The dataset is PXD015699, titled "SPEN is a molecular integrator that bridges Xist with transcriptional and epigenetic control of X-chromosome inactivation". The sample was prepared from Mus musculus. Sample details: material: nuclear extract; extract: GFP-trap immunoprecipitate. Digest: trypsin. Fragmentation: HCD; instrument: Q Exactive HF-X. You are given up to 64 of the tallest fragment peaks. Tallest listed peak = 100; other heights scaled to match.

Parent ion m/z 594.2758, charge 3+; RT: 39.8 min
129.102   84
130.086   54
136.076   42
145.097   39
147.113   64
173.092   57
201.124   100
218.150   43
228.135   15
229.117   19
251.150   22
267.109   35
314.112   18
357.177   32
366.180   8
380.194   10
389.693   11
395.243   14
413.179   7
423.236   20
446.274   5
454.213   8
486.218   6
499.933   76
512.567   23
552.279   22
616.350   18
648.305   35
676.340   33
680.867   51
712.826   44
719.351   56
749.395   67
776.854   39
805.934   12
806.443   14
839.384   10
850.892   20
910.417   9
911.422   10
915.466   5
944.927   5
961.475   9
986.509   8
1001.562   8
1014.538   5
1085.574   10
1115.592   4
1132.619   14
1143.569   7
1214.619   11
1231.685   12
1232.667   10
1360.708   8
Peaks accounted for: a2 = 201.124, b2 = 229.117, b3 = 357.177, y6²⁺ = 389.693, y7²⁺ = 454.213, b4 = 486.218, y10²⁺ = 648.305, y11²⁺ = 712.826, y12²⁺ = 776.854
Potential peptides:
- DLQEMKEEGRQMMR [90%]
Chemical formula: C70H121N23O25S3
Calculated mass: 1779.8066 Da
Explained intensity: 21%
Bond coverage: 5 of 13
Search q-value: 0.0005
Protein's organism: Mus musculus
Observed mass: 1779.806 Da
Residues whose order the peaks leave open: D1-L2, M5-E7, G9-R14
Looks chimeric with: TAIHEVMEQGRVTIAK, 3+, precursor 594.99. Ions: y1 = 147.113, b2 = 173.092, y2 = 218.150, b4 = 423.236, b5 = 552.279, b8 = 911.422, y10 = 1132.619, y11 = 1231.685